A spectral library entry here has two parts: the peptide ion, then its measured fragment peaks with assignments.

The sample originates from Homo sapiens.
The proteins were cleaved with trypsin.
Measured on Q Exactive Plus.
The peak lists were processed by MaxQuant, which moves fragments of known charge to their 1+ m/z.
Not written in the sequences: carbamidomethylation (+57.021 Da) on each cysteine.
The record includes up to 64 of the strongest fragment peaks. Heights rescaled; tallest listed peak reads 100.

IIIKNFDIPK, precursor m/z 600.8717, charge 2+
84.0812	32	imm(K-NH3)
86.0969	100	imm(L/I)
101.1076	4	imm(K)
120.0809	2	imm(F)
129.1023	53	y1-H2O
130.0864	7	y1-NH3
147.1127	18	y1
197.1643	2	?
199.1803	55	a2
209.1281	2	?
210.0251	3	?
211.1439	1	IP internal
226.1184	1	?
226.1546	14	y2-H2O
227.1753	30	b2
234.1225	2	NF-CO internal
242.1862	9	IK internal
243.1460	2	KN internal
244.1653	64	y2
262.1185	14	NF internal
340.2609	1	b3
356.2286	2	b6-H2O++
357.2501	8	y3
377.1451	17	NFD internal
390.2146	2	KNF internal
442.2088	3	?
459.2345	2	?
462.2348	2	?
470.2046	2	?
472.2744	2	y4
487.2239	3	?
488.2159	4	?
490.2278	5	NFDI internal
503.2981	2	IKNF internal
505.2384	10	KNFD internal
533.2365	1	?
573.3068	2	?
582.3958	2	b5
583.2897	1	?
590.3290	4	?
618.3254	30	?
629.2955	2	?
646.3170	2	?
703.4131	2	?
714.3815	4	?
716.3648	1	y6-NH3
731.4058	10	?
733.3846	11	y6
827.4673	1	b7-NH3
844.4894	7	b7
861.4810	17	y7
957.5671	1	b8
958.5713	1	b8 iso1
974.5662	14	y8
Est. probability: 99%

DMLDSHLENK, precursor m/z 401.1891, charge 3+
84.0453	7	imm(E-H2O)
84.0816	40	imm(K-NH3)
85.0115	28	?
86.0972	100	imm(L/I)
88.0400	13	a1
92.0173	32	?
102.0556	10	imm(E)
103.0220	6	?
103.0396	9	?
104.0537	11	imm(M)
110.0720	27	imm(H)
115.0219	14	?
120.0813	11	?
123.9893	4	?
129.1027	44	y1-H2O
130.0867	15	y1-NH3
132.9779	5	?
134.9938	10	?
136.0761	12	?
143.1182	5	?
147.1131	20	y1
153.0665	8	?
160.0431	20	?
171.0768	72	?
173.1287	10	?
175.1200	11	?
176.0202	11	?
178.0537	36	?
183.1138	8	?
189.9997	8	?
190.9836	16	?
192.0155	4	?
192.9994	5	?
194.0308	5	?
199.1811	7	?
201.1241	8	?
204.1353	5	?
209.0395	8	?
210.0260	83	?
211.0104	8	?
217.1379	5	?
219.0803	46	a2
225.0985	10	?
226.1204	5	?
229.1186	9	?
235.1456	5	?
244.1299	4	y2-NH3
247.0756	6	b2
261.1561	14	y2
315.1682	5	?
340.1266	7	DSH internal
372.1899	5	y3-H2O
418.9961	35	?
425.2155	5	?
443.2251	5	?
444.2097	8	?
453.2103	9	LDSH internal
467.2276	4	SHLE internal
478.2472	6	y8++
503.2845	11	y4
582.2537	7	?
640.3445	12	y5
727.3751	25	y6
842.3999	18	y7
Est. probability: 99%

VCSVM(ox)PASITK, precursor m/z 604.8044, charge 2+
169.0971	3	?
175.1194	6	?
176.0210	2	?
178.0536	12	?
184.0408	3	?
186.1237	2	?
187.0720	4	?
206.0309	3	?
210.0257	54	?
212.0213	9	?
226.0206	20	?
227.0668	4	?
232.1120	9	a2
238.1191	4	PAS-H2O internal
243.0801	10	?
246.1562	7	?
248.0710	3	?
248.1606	7	y2
256.1302	11	PAS internal
260.1066	21	b2
276.1024	6	?
296.0885	4	?
308.0885	2	?
316.1320	3	M(ox)PA internal
318.0455	3	?
324.0830	12	?
329.1277	11	b3-H2O
334.1429	3	SVM(ox) internal
347.1392	11	b3
350.0972	2	?
351.2030	3	?
367.1241	4	?
369.2145	2	PASI internal
395.1205	11	?
407.1187	4	?
416.2621	4	?
428.1964	4	b4-H2O
435.1139	5	?
448.2776	7	y4
452.1428	6	?
494.1734	5	CSVM(ox) internal
496.2907	2	?
499.0316	12	?
513.3157	100	?
587.0471	39	?
598.3558	2	y6-H2O
616.3676	59	y6
628.3431	14	?
699.4062	12	y7-CH4SO
757.3836	4	?
763.4029	27	y7
798.4717	7	y8-CH4SO
814.4062	11	?
862.4757	11	y8
885.5058	39	y9-CH4SO
925.5087	7	?
931.4877	2	y9-H2O
931.4964	4	?
949.5038	49	y9
1008.4485	12	?
1045.5331	2	y10-CH4SO
1091.5203	3	y10-H2O
1109.5338	18	y10
1144.6031	4	?
Est. probability: 99%

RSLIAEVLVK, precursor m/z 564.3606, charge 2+
84.0444	1	imm(E-H2O)
84.0809	20	imm(K-NH3)
86.0965	54	imm(L/I)
101.1071	1	imm(K)
102.0548	6	imm(E)
112.0866	1	imm(R-NH3)
129.1017	27	y1-H2O
130.0857	32	y1-NH3
147.1120	46	y1
157.1077	2	?
184.0398	2	?
185.1641	5	VL-CO internal
201.0859	3	AE internal
213.1584	3	VL internal
228.1695	4	y2-H2O
246.1798	23	y2
357.2222	1	b3
359.2623	5	y3
453.2769	1	b4-NH3
458.3316	2	y4
470.3064	6	b4
513.3479	2	a5
524.3173	2	b5-NH3
541.3422	12	b5
555.8491	1	prec-NH3++
642.3907	9	a6
653.3589	8	b6-NH3
670.3842	100	b6
741.4572	21	a7
752.4281	7	b7-NH3
768.4641	2	?
769.4518	81	b7
837.5188	1	?
838.5298	2	?
854.5399	41	a8
865.5057	3	b8-NH3
882.5351	58	b8
953.6069	18	a9
981.6013	13	b9
1127.7083	40	prec
Est. probability: 99%

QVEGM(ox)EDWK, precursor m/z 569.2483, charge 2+
83.0607	8	?
84.0446	42	imm(E-H2O)
84.0810	28	imm(K-NH3)
86.0967	19	?
101.0708	14	a1
102.0549	48	imm(E)
110.0712	41	?
115.0865	9	?
120.0805	25	?
126.0545	10	?
127.0863	5	?
129.0653	5	?
129.1019	34	y1-H2O
130.0647	15	?
130.0859	20	y1-NH3
133.0428	9	?
136.0752	7	?
138.0909	6	?
141.0655	6	?
147.1123	31	y1
155.0811	24	?
155.1176	7	?
156.0762	6	?
159.0767	6	?
159.0908	40	imm(W)
170.0598	7	?
175.1186	9	?
178.0530	13	?
182.1282	40	?
183.1123	100	?
185.0919	6	?
187.0709	11	?
200.1386	46	a2
205.0634	6	?
210.0244	24	?
210.1227	17	b2-H2O
211.1068	17	b2-NH3
227.1019	5	?
228.1328	9	b2
268.1643	7	?
270.1079	7	?
288.1707	12	?
316.0952	14	?
316.1636	14	y2-NH3
317.1437	5	?
333.1908	95	y2
339.1660	7	b3-H2O
397.1696	9	b4-NH3
448.2157	12	y3
496.1639	7	?
513.3128	14	?
543.2181	5	b5-H2O
559.2456	5	y4-H2O
560.2433	7	prec-H2O++
577.2593	11	y4
645.3295	6	?
717.3158	27	y6-CH4SO
723.2872	34	?
781.3129	19	y6
787.2871	17	b7-H2O
828.3514	23	?
846.3608	22	y7-CH4SO
910.3589	13	y7
1055.4739	14	?
Est. probability: 99%